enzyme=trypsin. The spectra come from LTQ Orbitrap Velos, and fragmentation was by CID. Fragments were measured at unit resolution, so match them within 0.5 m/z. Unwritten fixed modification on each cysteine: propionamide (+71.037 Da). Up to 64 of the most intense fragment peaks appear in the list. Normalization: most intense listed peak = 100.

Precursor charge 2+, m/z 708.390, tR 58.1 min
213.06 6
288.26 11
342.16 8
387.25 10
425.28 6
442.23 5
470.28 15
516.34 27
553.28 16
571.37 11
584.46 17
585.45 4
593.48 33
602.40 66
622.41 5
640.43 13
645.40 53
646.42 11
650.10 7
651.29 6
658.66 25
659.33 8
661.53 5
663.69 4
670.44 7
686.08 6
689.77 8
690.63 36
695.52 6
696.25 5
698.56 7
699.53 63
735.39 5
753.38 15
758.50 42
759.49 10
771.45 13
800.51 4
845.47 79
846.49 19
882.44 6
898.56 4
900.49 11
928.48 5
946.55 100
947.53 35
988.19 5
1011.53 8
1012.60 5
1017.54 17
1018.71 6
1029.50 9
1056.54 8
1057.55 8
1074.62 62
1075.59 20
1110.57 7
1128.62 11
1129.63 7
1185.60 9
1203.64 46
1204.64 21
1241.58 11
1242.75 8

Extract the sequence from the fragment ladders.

Neutral precursor mass: 1414.765 Da, from m/z 708.390 at charge 2+.

y-ion ladder, read starting at the C-terminus, from H2O plus a proton (19.018):
y2 288.26: +269.24 = possibly L/I + R
y3 387.25: +98.99 = V
y4 516.34: +129.09 = E
y5 645.40: +129.06 = E
y6 758.50: +113.10 = L/I
y7 845.47: +86.97 = S
y8 946.55: +101.08 = T
y9 1017.54: +70.99 = A
y10 1074.62: +57.08 = G
y11 1203.64: +129.02 = E
Whole peptide (MH+) minus the last y ion: 212.13 = possibly D + P, or L/I + V

b ladder (N-terminus first), start = proton (1.007):
b2 213.06: +212.05 = possibly D + P, or L/I + V
b3 342.16: +129.10 = E
b(n) 470.28: +128.12 = possibly K/Q, or A + G
b(n) 571.37: +101.09 = T
b(n) 771.45: +200.08 = possibly A + E, or L/I + S, or T + V
b(n) 900.49: +129.04 = E
b(n) 1029.50: +129.01 = E
b(n) 1128.62: +99.12 = V
b(n) 1241.58: +112.96 = L/I
MH+ - H2O - last b ion: 156.18 = R

So far the sequence reads (212.05 Da)EGATSLEEVLR, with masses in place of the unread parts. Any L could be I.

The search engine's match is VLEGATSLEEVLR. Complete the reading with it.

Gap 212.05 -> VL (212.152)
Total: 1414.767 Da calculated, 1414.765 Da from the precursor.

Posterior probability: 99%
Assigned peaks:
  288.26 y2
  387.25 y3
  516.34 y4
  645.40 y5
  758.50 y6
  845.47 y7
  946.55 y8
  1017.54 y9
  1074.62 y10
  1203.64 y11
  602.40 y11++
  213.06 b2
  342.16 b3
  470.28 b5
  571.37 b6
  771.45 b8
  900.49 b9
  1029.50 b10
  1128.62 b11
  1241.58 b12
  928.48 y8-H2O
  1056.54 y10-H2O
  1185.60 y11-H2O
  593.48 y11-H2O++
  553.28 b6-H2O
  640.43 b7-H2O
  753.38 b8-H2O
  882.44 b9-H2O
  1011.53 b10-H2O
  1110.57 b11-H2O
  442.23 a5
  699.53 p-H2O++
  646.42 y5 isotope
  759.49 y6 isotope
  846.49 y7 isotope
  947.53 y8 isotope
  1012.60 b10-H2O isotope
  1018.71 y9 isotope
  1075.59 y10 isotope
  1129.63 b11 isotope
  1204.64 y11 isotope
  1242.75 b12 isotope